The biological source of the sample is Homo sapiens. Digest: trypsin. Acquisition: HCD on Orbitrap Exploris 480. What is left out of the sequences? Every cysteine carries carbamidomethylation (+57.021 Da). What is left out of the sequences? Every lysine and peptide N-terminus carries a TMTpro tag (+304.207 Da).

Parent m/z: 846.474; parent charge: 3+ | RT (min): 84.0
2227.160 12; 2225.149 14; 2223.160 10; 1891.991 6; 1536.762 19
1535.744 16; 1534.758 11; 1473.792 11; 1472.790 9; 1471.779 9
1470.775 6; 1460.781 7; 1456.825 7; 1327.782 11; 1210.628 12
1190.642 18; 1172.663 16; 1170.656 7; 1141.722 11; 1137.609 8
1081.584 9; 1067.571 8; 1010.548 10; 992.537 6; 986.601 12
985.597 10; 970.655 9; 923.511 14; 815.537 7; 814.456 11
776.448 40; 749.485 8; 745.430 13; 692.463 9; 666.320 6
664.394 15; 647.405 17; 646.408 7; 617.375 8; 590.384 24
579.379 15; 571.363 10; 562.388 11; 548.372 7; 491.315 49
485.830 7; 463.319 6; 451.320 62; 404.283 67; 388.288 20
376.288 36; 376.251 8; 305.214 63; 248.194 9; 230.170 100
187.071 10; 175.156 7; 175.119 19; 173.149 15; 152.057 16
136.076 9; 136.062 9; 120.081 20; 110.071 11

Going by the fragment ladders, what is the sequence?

Precursor at m/z 846.474 and 3+, hence neutral mass 2536.400 Da.

Reading from the C-terminal end, the y series starts at water plus a proton (19.018):
y1 451.320: +432.302 = K(+304.21)
y3 970.655: +519.335 = possibly K(+304.21) + S (order not shown)
y5 1141.722: +171.067 = possibly G + N (order not shown)
y(n) 1327.782: +186.060 = possibly W, or A + D, or E + G (order not shown)
y(n) 1456.825: +129.043 = E
How far from the last y ion to MH+? 1080.58 = a gap, left open

From the N-terminus, the b series, with one proton (1.007) as its origin:
b1 404.283: +403.276 = V with the terminal +304.21
b2 491.315: +87.032 = S
b3 590.384: +99.069 = V
b4 647.405: +57.021 = G
b5 776.448: +129.043 = E
b6 923.511: +147.063 = F
b7 1010.548: +87.037 = S
b8 1081.584: +71.036 = A
b9 1210.628: +129.044 = E

What the steps support is VSVGEFSAE(186.060 Da)(171.067 Da)(519.335 Da)K; they leave the rest open.

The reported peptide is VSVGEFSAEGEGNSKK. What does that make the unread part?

186.060 Da is GE, whose residues add up to 186.064.
171.067 Da is GN, whose residues add up to 171.064.
519.335 Da is SK(+304.21), whose residues add up to 519.334.
The peptide's calculated mass is 2536.395 Da.

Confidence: 0.99
What each peak is: 404.283 = b1, 305.214 = cleaved tag, 451.320 = y1, 491.315 = b2, 776.448 = b5, 376.288 = a1, 590.384 = b3, 120.081 = immonium F, 647.405 = b4, 664.394 = y7(2+), 923.511 = b6, 1210.628 = b9, 1327.782 = y7, 1141.722 = y5, 562.388 = a3, 187.071 = internal GE, 1010.548 = b7, 571.363 = y5(2+), 1081.584 = b8, 970.655 = y3, 1067.571 = y15(2+), 485.830 = y3(2+), 1456.825 = y8, 992.537 = b7-18, 463.319 = a2